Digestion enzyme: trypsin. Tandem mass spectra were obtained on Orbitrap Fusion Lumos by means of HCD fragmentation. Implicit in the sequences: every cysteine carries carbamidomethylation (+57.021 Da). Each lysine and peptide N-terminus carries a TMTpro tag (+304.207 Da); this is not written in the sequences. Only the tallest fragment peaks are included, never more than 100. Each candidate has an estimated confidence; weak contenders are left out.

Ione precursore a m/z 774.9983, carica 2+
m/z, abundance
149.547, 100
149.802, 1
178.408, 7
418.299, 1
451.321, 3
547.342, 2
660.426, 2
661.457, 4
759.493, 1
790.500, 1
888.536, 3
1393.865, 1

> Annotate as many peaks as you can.
  451.321 y1+ +K
  661.457 y3+ +PI
  790.500 y4+ +E
  418.299 b1+ +L
  547.342 b2+ +E
  660.426 b3+ +L
  759.493 b4+ +V
  888.536 b5+ +E

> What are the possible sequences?
LELVEPIK (prob. 0.90)

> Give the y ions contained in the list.
y1, y3 and y4.

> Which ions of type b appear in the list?
b1, b2, b3, b4 and b5.